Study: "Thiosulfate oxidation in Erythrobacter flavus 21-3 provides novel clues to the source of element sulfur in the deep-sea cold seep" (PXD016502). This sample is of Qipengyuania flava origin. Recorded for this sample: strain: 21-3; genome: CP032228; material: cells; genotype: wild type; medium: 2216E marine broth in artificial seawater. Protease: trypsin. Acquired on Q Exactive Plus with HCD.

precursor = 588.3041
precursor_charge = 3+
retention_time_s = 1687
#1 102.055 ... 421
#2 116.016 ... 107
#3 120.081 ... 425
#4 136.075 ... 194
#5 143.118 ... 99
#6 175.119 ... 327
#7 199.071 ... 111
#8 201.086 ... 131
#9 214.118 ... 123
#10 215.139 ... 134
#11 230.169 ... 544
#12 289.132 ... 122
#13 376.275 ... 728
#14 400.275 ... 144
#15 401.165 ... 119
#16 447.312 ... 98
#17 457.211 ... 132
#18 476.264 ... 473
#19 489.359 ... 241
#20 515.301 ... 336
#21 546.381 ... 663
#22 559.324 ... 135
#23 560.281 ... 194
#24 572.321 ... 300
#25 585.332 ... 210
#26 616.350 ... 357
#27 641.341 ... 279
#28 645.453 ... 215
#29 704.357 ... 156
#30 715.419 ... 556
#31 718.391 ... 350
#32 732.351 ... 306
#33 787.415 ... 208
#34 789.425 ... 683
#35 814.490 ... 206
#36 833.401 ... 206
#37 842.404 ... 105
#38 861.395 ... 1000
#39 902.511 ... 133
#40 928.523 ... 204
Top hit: [+229.1629]-GLDGC[+57.0215]EIAELGLMR, probability 99%
Chemical formula: C71[13C]4H128N19[15N]O24S2
Monoisotopic mass: 1761.8956 Da
Bonds covered: 9 of 13
Precursor neutral mass: 1761.890 Da
Stretches of unproven order: G1-L2, E9-L10, G11-M13
Fragment annotation: y1+ 175.119; y4+ 476.264; y6+ 718.391; y7+ 789.425; y8+ 902.511; b2+ 400.275; b3+ 515.301; b4+ 572.321; b5+ 732.351; b6+ 861.395; y2-NH3+ 289.132; a5+ 704.357; a6+ 833.401; imm. E 102.055; intact tag 230.169